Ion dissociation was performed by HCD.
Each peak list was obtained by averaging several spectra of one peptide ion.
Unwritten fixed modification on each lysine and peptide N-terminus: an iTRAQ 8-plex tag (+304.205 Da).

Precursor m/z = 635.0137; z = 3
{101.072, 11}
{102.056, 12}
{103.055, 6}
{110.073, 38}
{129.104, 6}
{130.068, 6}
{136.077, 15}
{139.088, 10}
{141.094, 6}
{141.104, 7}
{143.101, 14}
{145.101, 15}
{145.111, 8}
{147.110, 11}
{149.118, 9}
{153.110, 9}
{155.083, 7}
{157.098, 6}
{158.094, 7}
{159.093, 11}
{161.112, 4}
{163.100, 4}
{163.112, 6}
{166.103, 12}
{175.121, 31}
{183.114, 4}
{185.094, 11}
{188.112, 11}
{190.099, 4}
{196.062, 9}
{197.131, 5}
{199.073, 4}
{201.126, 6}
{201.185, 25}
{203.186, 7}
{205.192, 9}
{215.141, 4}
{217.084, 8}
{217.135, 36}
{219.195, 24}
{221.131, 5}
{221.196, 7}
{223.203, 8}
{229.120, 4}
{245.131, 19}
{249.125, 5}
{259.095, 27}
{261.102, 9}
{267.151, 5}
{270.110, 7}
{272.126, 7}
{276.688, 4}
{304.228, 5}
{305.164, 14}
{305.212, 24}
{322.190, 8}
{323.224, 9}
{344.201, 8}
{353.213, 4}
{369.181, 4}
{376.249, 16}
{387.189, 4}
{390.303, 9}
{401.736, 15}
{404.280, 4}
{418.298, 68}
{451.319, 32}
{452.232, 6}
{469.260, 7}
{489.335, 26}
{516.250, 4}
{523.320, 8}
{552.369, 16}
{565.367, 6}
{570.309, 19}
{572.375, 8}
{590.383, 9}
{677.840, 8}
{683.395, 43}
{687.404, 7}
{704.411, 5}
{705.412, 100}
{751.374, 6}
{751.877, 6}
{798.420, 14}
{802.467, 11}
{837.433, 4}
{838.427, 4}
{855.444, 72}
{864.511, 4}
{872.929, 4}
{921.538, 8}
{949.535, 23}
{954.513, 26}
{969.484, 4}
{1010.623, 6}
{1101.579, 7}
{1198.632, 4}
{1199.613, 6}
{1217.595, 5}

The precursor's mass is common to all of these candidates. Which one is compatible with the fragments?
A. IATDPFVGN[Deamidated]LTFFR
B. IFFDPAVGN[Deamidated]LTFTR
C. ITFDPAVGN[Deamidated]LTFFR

A, peptide IATDPFVGN[Deamidated]LTFFR. Counting the matched b and y ions gives 16 for A, 3 for B and 10 for C.

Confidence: 99%
Fragment annotation: 175.121 (y1), 322.190 (y2), 469.260 (y3), 570.309 (y4), 683.395 (y5), 798.420 (y6), 855.444 (y7), 954.513 (y8), 1101.579 (y9), 1198.632 (y10), 418.298 (b1), 489.335 (b2), 590.383 (b3), 705.412 (b4), 802.467 (b5), 949.535 (b6), 158.094 (y1-NH3), 305.164 (y2-NH3), 452.232 (y3-NH3), 837.433 (y7-H2O), 572.375 (b3-H2O), 687.404 (b4-H2O), 390.303 (a1), 921.538 (a6), 129.104 (int VG-CO), 157.098 (int VG), 197.131 (int LT-H2O), 199.073 (int TD-H2O), 201.126 (int N[Deamidated]L-CO), 215.141 (int LT), 217.084 (int TD), 217.135 (int PF-CO), 221.131 (int TF-CO), 229.120 (int N[Deamidated]L), 245.131 (int PF), 249.125 (int TF), 272.126 (int VGN[Deamidated]), 344.201 (int PFV), 387.189 (int GN[Deamidated]LT), 516.250 (int PFVGN[Deamidated]), 305.212 (cleaved tag), 838.427 (y7-H2O iso1)